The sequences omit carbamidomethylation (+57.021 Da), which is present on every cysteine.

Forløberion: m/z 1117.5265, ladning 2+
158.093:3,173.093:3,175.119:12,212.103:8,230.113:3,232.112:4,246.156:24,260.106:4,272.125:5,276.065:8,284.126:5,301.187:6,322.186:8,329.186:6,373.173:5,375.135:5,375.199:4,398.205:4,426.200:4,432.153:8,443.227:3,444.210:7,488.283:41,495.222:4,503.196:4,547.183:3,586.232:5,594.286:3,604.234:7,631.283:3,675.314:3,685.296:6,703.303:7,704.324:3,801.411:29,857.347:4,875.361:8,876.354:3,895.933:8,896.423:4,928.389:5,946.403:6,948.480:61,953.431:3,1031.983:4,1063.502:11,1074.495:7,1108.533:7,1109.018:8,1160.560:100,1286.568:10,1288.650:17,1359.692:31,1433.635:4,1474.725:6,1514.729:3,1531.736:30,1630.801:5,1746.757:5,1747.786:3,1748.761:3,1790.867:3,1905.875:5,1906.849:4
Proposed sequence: ATGVDCVGDAKPDFPTDLEAR, 99%
Calculated mass: 2233.0321 Da | Mass error: +2.8 ppm | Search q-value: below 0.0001 | Species: Streptomyces peucetius | Precursor neutral mass: 2233.038 Da | Residues whose order the peaks leave open: A1-T2, P15-D17
Labelled peaks:
| m/z | ion |
|---|---|
| 1160.56 | y(10) |
| 948.48 | y(8) |
| 488.28 | y(4) |
| 1359.69 | y(12) |
| 1531.74 | y(14) |
| 801.41 | y(7) |
| 246.16 | y(2) |
| 1288.65 | y(11) |
| 175.12 | y(1) |
| 1063.50 | y(9) |
| 1286.57 | b(13) |
| 432.15 | internal GVDC |
| 875.36 | b(9) |
| 212.10 | b(3)-18 |
| 895.93 | y(16)^2 |
| 1109.02 | p-17^2 |
| 276.07 | internal DC |
| 703.30 | b(7) |
| 444.21 | b(5) |
| 1074.50 | b(11) |
| 604.23 | b(6) |
| 1108.53 | p-18^2 |
| 685.30 | b(7)-18 |
| 329.19 | b(4) |
| 301.19 | a(4) |
| 1474.73 | y(13) |
| 946.40 | b(10) |
| 1746.76 | b(17) |
| 272.13 | internal GVD |
| 1630.80 | y(15) |
| 375.14 | internal VDC |
| 373.17 | internal TGVD |
| 1905.88 | y(17) |
| 928.39 | b(10)-18 |
| 586.23 | b(6)-18 |
| 857.35 | b(9)-18 |
| 426.20 | b(5)-18 |
| 232.11 | internal CV-28 |
| 1433.64 | b(14) |
| 375.20 | y(3) |
| 260.11 | internal CV |
| 675.31 | a(7) |
| 230.11 | b(3) |
| 1514.73 | y(14)-17 |
| 158.09 | y(1)-17 |
| 953.43 | y(17)^2 |
| 173.09 | b(2) |
| 1790.87 | y(16) |

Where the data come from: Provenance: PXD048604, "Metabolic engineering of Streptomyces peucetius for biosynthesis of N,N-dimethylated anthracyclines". Sample from Streptomyces peucetius subsp. caesius. Digest: trypsin. MS2 spectra: HCD, acquired on Q Exactive HF.